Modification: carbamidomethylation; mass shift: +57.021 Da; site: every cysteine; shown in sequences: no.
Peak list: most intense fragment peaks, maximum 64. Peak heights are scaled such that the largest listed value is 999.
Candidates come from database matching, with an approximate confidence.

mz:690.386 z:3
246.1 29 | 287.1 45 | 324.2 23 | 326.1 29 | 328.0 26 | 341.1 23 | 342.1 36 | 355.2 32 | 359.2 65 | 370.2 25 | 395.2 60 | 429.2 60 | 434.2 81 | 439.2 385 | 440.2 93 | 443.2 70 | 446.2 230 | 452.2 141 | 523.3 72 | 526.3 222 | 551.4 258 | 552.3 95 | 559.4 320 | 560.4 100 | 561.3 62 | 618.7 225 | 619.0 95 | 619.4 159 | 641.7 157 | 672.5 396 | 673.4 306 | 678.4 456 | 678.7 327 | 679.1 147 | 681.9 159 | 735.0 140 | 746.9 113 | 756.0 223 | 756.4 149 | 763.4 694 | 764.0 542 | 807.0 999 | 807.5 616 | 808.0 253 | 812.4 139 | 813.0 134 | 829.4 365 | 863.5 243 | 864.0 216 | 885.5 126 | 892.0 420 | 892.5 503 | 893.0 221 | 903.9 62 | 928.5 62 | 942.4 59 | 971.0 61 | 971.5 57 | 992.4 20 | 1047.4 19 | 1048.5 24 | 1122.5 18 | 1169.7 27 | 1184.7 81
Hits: {"GAGTGLSGGARPSTGAVLLSLAR": 0.99}
Bonds covered: 13 of 22
Protein: Glycolate oxidase subunit GlcD (BAE27_14075, A0A1E7YJQ0)
Protein's organism: Acidithiobacillus caldus
Measured neutral mass: 2068.136 Da
Order not fixed by the main ion series: G1-A2, G9-R11, P12-V17, A22-R23
Fragment assignments: y2+ 246.1, b4+ 287.1, b5-H2O+ 326.1, y3+ 359.2, b11-H2O++ 434.2, b6-H2O+ 439.2, b6-H2O+ M+1 440.2, b11++ 443.2, y4+ 446.2, b7-H2O+ or b13-H2O++ 526.3, y5+ 559.4, y5+ M+1 560.4, y6+ 672.5, y15++ 735.0, b18-H2O++ 746.9, b18++ 756.0, y16++ 763.4, y17++ 807.0, b19++ 812.4, y18++ 863.5, b11+ 885.5, y19++ 892.0, y20++ 942.4, y21++ 971.0, y12+ 1184.7

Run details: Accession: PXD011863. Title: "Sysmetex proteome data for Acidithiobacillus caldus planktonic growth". organism=Acidithiobacillus caldus. Sample conditions: material: planktonic cells. The sample was digested using trypsin. Spectra from LTQ Orbitrap Elite. Expect fragment mass errors of up to 0.5 m/z.